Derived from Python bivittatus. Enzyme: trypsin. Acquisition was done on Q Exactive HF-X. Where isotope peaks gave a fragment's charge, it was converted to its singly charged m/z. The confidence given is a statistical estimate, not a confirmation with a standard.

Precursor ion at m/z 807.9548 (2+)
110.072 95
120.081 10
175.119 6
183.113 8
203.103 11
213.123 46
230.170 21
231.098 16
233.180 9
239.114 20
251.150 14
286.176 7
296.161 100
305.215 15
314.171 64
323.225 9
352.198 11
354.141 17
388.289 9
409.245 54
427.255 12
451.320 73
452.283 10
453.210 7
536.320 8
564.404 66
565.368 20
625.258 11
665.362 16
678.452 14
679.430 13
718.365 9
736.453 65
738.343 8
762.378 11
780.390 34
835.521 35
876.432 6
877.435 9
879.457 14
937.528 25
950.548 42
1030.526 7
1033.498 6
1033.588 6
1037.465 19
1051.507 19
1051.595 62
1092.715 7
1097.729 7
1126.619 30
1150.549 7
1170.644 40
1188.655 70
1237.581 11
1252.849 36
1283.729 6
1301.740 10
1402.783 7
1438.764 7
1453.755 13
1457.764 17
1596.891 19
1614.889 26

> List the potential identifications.
[Acetyl]-AVTLHTDVGDIK[TMTpro]
Confidence in the match: high

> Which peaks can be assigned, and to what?
110.072 = Imm-H | 213.123 = b2 | 239.114 = int(HT) | 251.150 = int(LH) | 286.176 = a3 | 296.161 = b3-H2O | 305.215 = intact tag | 314.171 = b3 | 352.198 = int(TLH) | 354.141 = int(HTD) | 409.245 = b4-H2O | 427.255 = b4 | 451.320 = y1 | 453.210 = int(HTDV) | 564.404 = y2 | 665.362 = b6 | 679.430 = y3 | 736.453 = y4 | 762.378 = b7-H2O | 780.390 = b7 | 835.521 = y5 | 879.457 = b8 | 950.548 = y6 | 1033.498 = b10-H2O | 1033.588 = y7-H2O | 1051.507 = b10 | 1051.595 = y7 | 1170.644 = y8-H2O | 1188.655 = y8 | 1283.729 = y9-H2O | 1301.740 = y9 | 1402.783 = y10

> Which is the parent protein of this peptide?
Peptidyl-prolyl cis-trans isomerase (PPIL3, A0A9F2NCD3), residues 2 to 13.

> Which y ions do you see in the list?
y1, y2, y3, y4, y5, y6, y7, y8, y9 and y10.